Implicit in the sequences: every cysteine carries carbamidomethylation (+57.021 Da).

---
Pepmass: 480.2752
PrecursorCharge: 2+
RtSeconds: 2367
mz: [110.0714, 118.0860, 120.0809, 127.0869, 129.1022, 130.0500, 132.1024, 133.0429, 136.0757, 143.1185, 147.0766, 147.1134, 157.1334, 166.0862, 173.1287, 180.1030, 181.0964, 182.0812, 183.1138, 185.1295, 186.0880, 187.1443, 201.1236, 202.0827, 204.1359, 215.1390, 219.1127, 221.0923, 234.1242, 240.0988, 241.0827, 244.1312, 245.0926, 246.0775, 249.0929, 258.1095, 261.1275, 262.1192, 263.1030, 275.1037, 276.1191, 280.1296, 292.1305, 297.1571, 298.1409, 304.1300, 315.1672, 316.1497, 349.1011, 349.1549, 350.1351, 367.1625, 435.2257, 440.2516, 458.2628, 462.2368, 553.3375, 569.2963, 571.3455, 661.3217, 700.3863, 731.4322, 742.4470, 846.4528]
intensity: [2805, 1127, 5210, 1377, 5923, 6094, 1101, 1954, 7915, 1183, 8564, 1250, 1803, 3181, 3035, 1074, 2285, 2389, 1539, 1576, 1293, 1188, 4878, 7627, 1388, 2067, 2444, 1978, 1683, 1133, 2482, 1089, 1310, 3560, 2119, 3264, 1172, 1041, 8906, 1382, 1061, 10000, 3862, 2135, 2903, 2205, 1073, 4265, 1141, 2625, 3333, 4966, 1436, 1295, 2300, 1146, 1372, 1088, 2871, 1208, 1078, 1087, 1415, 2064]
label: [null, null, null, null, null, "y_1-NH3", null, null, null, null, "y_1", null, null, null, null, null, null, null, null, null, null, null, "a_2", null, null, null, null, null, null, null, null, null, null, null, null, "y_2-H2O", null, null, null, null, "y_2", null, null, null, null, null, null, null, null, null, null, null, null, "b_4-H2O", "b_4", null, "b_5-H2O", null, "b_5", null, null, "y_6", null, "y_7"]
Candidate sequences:
1. IDKTIIEQ (prob. 99%)
Mods: none | Chemical formula: C42H74N10O15 | Precursor error: +2.4 ppm | Explained intensity: 20% | Order taken from the database: K3-T4

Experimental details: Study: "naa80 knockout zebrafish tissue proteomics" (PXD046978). Sample from Danio rerio. Conditions of this sample: material: gut; genotype: wild type. The peptides come from proteins digested with trypsin. MS instrument: Orbitrap Exploris 480 | fragmentation: HCD.